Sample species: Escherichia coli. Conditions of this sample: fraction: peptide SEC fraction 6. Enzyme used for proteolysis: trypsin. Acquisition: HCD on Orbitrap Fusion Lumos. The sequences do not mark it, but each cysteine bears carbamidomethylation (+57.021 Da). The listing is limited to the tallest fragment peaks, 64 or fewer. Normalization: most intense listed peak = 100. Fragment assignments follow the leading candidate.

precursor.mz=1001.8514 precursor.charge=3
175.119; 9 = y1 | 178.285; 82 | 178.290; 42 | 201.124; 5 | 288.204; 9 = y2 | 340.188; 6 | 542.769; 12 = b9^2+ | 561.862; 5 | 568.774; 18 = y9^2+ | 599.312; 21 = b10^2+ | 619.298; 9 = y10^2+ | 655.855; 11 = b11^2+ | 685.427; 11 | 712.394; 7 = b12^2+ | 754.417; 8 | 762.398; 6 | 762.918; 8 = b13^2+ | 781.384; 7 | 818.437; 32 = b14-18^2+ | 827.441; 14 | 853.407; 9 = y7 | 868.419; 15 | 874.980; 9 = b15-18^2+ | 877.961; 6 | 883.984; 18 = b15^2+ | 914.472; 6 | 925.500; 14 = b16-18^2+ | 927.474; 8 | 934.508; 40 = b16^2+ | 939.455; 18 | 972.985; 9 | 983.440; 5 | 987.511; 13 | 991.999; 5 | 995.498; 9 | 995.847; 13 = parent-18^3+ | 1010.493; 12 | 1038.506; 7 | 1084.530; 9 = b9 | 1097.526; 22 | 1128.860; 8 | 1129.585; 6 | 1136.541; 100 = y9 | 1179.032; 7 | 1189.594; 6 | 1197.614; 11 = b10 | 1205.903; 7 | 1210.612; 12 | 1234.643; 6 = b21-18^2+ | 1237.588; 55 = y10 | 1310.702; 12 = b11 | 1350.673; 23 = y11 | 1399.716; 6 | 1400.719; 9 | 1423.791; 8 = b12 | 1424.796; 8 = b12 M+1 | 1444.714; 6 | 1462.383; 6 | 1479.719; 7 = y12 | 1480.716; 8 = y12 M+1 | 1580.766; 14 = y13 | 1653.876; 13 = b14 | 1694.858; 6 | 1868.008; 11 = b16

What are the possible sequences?
EIREELGEQLLLTEITPWTFSDDIR, 98%

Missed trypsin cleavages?
1 left uncut: after R3.

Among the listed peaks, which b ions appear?
b9, b10, b11, b12, b13, b14, b15 and b16.

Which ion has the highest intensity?
mz=1136.541; ion=y9; description=the last 9 residues (PWTFSDDIR), charge 1+